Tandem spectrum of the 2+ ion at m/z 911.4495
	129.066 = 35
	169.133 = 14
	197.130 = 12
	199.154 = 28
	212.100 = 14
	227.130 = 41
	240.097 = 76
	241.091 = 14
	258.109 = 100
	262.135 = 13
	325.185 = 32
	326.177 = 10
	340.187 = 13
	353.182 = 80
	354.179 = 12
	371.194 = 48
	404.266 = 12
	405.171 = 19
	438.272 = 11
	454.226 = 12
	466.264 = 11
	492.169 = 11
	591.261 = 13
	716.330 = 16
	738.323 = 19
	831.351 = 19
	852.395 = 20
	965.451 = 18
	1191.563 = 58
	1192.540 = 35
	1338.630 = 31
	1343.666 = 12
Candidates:
1) EQLIFPEINFDDVDK | firm
Mods: none; Matched intensity: 59%; Bonds covered: 8 of 14
Interpreted peaks: 240.097 is b2-H2O, 258.109 is b2, 262.135 is y2, 340.187 is internal PEI, 353.182 is b3-H2O, 371.194 is b3, 454.226 is internal PEIN, 466.264 is b4-H2O, 492.169 is internal NFDD, 591.261 is y5, 738.323 is y6, 965.451 is y8, 1191.563 is y10, 1338.630 is y11

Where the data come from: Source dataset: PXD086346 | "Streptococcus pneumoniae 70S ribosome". Sample from Streptococcus pneumoniae TIGR4. The study checks for ribosomal protein bL27 and its N-terminal processing in purified 70S ribosomes of Streptococcus pneumoniae. Ribosomes from wild-type TIGR4 are compared with those from a TIGR4 mutant lacking the Prp protease, one run each. Sample details: strain: TIGR4; material: purified 70S ribosome; extract: in-gel trypsin digest, three gel slices. Proteins were subjected to digestion with trypsin. The peptides were measured on Q Exactive HF.